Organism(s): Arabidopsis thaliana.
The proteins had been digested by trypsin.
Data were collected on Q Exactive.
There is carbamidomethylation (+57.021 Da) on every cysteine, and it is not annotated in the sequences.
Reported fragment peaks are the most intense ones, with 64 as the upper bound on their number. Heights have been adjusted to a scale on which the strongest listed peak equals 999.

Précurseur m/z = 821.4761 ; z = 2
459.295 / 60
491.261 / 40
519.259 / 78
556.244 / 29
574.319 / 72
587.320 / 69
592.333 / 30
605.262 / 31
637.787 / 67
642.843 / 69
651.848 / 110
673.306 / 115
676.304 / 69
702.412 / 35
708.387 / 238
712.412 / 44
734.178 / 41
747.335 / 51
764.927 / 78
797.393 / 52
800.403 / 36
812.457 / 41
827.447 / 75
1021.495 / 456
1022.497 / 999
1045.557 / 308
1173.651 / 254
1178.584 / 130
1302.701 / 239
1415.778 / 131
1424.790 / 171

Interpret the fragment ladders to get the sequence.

With m/z 821.4761 and charge 2+, the precursor has a neutral mass of 1640.938 Da.

y series, C-terminal end first, starting from the mass of water plus a proton (19.018):
y(n) 459.295: +440.277 = a gap of unknown composition
y(n) 574.319: +115.024 = D
y(n) 702.412: +128.093 = K
y(n) 1045.557: +343.145 = a gap of unknown composition
y(n) 1173.651: +128.094 = K
y(n) 1302.701: +129.050 = E
y(n) 1415.778: +113.077 = L/I
Delta (MH+ - last y): 226.17 = maybe L/I + L/I

Take a proton (1.007) as the start and read the b series from the N-terminus:
b(n) 712.412: +711.405 = a gap of unknown composition
b(n) 827.447: +115.035 = D
b(n) 1424.790: +597.343 = a gap of unknown composition
Last b ion to whole peptide (MH+, less water): 199.14 = a gap that may be A + K (this step gives no order)

Across the two ladders, b 712.412 to the complement of y 1045.557: 115.02 = D
Across the two ladders, b 827.447 to the complement of y 702.412: 113.09 = L/I
Across the two ladders, b 1424.790 to the complement of y 459.295: 241.13 = a gap that may be L/I + Q (this step gives no order)

So far the sequence reads {226.17}LEKDDLKD{241.13}{199.14}, with masses in place of the unread parts. Any L could be I.

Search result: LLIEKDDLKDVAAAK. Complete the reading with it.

The gap of 226.17 is LL, calculated 226.168.
The gap of 241.13 is VAA, calculated 241.143.
The gap of 199.14 is AK, calculated 199.132.
Calculated mass 1640.935 Da; observed 1640.938 Da.

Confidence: almost certain
Explained peaks: 459.295 -> y5, 574.319 -> y6, 587.320 -> y11^2+, 592.333 -> b10^2+, 642.843 -> y12-H2O^2+, 651.848 -> y12^2+, 702.412 -> y7, 708.387 -> y13^2+, 712.412 -> b6, 764.927 -> y14^2+, 812.457 -> parent-H2O^2+, 827.447 -> b7, 1045.557 -> y10, 1173.651 -> y11, 1302.701 -> y12, 1415.778 -> y13, 1424.790 -> b13